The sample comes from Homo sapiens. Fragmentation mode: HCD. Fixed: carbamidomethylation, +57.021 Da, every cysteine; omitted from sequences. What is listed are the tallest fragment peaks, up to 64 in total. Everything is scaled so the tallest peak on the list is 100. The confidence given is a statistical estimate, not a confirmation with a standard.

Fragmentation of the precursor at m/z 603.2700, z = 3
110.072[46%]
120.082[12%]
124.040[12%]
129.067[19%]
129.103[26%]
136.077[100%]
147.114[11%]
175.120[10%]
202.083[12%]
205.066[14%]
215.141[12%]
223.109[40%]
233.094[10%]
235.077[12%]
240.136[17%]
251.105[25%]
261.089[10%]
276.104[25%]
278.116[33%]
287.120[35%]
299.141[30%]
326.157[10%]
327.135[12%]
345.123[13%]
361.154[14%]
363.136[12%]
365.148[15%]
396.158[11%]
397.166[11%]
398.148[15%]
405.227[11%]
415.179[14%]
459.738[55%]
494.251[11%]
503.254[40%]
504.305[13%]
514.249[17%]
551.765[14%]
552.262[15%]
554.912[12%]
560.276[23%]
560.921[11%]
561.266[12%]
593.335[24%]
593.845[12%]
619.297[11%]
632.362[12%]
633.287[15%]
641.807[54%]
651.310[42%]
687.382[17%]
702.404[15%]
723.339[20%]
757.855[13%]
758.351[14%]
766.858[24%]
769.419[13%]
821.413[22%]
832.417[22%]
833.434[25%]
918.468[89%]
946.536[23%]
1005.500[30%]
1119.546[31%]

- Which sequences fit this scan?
  AGM(+15.99)SYYNSPGLHVQHM
Reliability: confident

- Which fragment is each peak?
  110.072: imm H
129.067: b2
136.077: imm Y
202.083: int. NS
205.066: int. GM(+15.99)
223.109: int. SY-CO
233.094: int. SY-H2O
235.077: int. M(+15.99)S
251.105: int. SY
276.104: b3
278.116: int. YN
287.120: y2
299.141: int. YY-CO
326.157: y5²⁺
327.135: int. YY
345.123: b4-H2O
363.136: b4
365.148: int. YNS
397.166: y3-H2O
405.227: int. PGLH
415.179: y3
459.738: y8²⁺
494.251: y9-H2O²⁺
503.254: y9²⁺
514.249: y4
551.765: y10-NH3²⁺
552.262: y10-NH3²⁺ M+1
560.276: y10²⁺
641.807: y11²⁺
651.310: y5
723.339: y12²⁺
757.855: y13-H2O²⁺
758.351: y13-NH3²⁺
766.858: y13²⁺
821.413: y7
918.468: y8
1005.500: y9
1119.546: y10

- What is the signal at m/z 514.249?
  Ion y4 is the peak at m/z 514.249: the last 4 residues (VQHM), charge 1+.

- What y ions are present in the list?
  y2, y3, y4, y5, y7, y8, y9, y10, y11, y12 and y13.

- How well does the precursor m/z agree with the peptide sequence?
  Expected m/z 603.2679; deviation +3.5 ppm.